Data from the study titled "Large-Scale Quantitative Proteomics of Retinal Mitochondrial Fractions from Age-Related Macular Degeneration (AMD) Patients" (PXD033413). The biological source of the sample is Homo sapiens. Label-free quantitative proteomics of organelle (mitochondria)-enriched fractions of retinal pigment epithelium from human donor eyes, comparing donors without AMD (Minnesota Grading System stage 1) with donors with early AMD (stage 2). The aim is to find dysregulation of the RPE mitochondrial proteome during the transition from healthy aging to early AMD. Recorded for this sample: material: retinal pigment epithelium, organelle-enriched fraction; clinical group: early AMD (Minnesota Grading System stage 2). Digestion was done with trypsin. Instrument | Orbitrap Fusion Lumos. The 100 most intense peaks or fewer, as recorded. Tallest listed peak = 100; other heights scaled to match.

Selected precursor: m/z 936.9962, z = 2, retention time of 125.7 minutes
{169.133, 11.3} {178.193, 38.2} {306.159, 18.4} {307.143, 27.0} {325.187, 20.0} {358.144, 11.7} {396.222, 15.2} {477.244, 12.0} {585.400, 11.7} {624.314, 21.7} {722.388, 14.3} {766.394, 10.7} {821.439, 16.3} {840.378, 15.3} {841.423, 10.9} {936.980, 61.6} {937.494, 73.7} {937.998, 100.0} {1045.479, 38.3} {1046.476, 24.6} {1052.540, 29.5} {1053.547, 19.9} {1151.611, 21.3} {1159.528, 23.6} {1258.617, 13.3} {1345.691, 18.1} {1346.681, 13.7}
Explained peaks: y9 = 1052.540, y2 = 307.143, y5 = 624.314, y10 = 1151.611, y9 13C = 1053.547, y12 = 1345.691, b8 = 821.439, y7 = 840.378, b7 = 722.388, y4 = 477.244, y14^2+ = 766.394
Sequence: LLDSVGHVVLTDFGLC[+57.0215]K 0.99
PTMs: carbamidomethylation on C16
Formula: C84H137N21O25S
Error: -2.0 ppm
Explained intensity: 30%
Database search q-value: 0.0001
Source protein: Serine/threonine-protein kinase Sgk3 (SGK3, Q96BR1)
Organism: Homo sapiens